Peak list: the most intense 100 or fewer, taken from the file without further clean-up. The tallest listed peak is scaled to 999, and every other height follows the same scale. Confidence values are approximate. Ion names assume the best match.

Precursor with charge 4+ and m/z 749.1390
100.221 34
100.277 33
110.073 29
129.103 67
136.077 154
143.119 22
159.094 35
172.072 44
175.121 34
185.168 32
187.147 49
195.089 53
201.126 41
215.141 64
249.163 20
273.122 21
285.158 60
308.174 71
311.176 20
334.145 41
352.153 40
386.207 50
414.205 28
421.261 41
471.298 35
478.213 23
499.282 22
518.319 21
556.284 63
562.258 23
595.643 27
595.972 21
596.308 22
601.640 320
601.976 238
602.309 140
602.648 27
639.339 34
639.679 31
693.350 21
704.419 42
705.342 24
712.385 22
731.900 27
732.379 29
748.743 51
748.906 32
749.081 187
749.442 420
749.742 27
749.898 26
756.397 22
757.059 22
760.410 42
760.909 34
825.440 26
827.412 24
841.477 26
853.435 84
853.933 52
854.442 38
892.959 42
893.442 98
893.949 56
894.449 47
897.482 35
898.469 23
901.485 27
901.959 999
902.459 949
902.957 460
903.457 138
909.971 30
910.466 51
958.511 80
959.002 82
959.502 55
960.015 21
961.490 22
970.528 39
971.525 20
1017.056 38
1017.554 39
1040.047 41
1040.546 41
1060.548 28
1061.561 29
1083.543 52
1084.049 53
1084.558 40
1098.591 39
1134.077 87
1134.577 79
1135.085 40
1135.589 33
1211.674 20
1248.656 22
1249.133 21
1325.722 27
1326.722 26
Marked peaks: 175.121 -> y1, 518.319 -> y4, 704.419 -> y6, 841.477 -> y7, 970.528 -> y8, 1098.591 -> y9, 1211.674 -> y10, 1325.722 -> y11, 731.900 -> y12++, 760.410 -> y13++, 853.435 -> y15++, 901.959 -> y16++, 601.640 -> y16+++, 958.511 -> y17++, 639.339 -> y17+++, 1040.047 -> y18++, 1083.543 -> y19++, 1134.077 -> y20++, 756.397 -> y20+++, 215.141 -> b2, 386.207 -> b4, 499.282 -> b5, 892.959 -> y16-H2O++, 893.442 -> y16-NH3++, 311.176 -> b3-H2O, 897.482 -> b9-H2O, 898.469 -> b9-NH3, 1060.548 -> b10-H2O, 187.147 -> a2, 471.298 -> a5, 172.072 -> internal NG, 195.089 -> internal GH, 201.126 -> internal VT, 273.122 -> internal TNG, 285.158 -> internal NGI, 334.145 -> internal TSY-H2O, 352.153 -> internal TSY, 414.205 -> internal NGIE, 110.073 -> imm H, 136.077 -> imm Y, 601.976 -> y16+++ iso1, 602.309 -> y16+++ iso2, 602.648 -> y16+++ iso3, 639.679 -> y17+++ iso1, 760.909 -> y13++ iso1, 853.933 -> y15++ iso1, 854.442 -> y15++ iso2, 893.949 -> y16-NH3++ iso1, 894.449 -> y16-NH3++ iso2, 902.459 -> y16++ iso1, 902.957 -> y16++ iso2, 903.457 -> y16++ iso3, 971.525 -> y8 iso1, 1040.546 -> y18++ iso1, 1084.049 -> y19++ iso1, 1084.558 -> y19++ iso2, 1134.577 -> y20++ iso1, 1135.085 -> y20++ iso2, 1135.589 -> y20++ iso3, 1326.722 -> y11 iso1
Shortlist:
1) LTNGIEVTSYIPGEGHNLQEHSVVMIR (99%)
Formula: C130H209N37O42S; Calculated mass: 2992.5077 Da; Precursor error: +6.4 ppm; Matched intensity: 75%; Order taken from the database: L1-T2, N3-G4, E6-V7, G13-E14, S22-V23, V24-I26

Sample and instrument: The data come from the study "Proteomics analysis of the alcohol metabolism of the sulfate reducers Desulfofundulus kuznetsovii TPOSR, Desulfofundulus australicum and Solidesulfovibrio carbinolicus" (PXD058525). The sample: material: cells; genotype: wild type; treatment: electron donor: ethanol; dose: 20 mM; medium: sulfate basal medium with cobalt and vitamin B12; time: mid-exponential phase. The enzyme used for digestion was trypsin. Peptides were fragmented with HCD and the spectra were recorded on Orbitrap Exploris 480.